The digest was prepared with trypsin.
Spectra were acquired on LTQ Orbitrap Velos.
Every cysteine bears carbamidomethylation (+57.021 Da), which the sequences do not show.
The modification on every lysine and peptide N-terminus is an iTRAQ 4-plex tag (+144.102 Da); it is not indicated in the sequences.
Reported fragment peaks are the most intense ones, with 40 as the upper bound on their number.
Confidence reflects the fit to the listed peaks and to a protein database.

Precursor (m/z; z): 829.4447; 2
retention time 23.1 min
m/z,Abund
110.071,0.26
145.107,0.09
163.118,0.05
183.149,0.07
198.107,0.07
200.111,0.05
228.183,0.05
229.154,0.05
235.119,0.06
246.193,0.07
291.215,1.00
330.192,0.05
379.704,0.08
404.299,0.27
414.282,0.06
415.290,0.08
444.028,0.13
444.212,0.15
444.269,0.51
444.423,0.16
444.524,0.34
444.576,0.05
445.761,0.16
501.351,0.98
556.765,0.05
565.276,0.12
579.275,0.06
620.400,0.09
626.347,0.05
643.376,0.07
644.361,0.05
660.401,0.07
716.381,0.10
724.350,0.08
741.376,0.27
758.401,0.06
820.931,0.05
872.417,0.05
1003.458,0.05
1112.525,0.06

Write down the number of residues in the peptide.
Peptide length = 11 residues.

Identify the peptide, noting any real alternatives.
RRGEDMMHPLK
Match confidence: very high

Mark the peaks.
110.071 imm. H
235.119 internal HP
291.215 y1
379.704 b5(2+)
404.299 y2
501.351 y3
579.275 b8(2+)
620.400 y4-H2O
626.347 b4-NH3
643.376 b4
741.376 b5-NH3
758.401 b5
820.931 prec-NH3(2+)
872.417 b6-NH3
1003.458 b7-NH3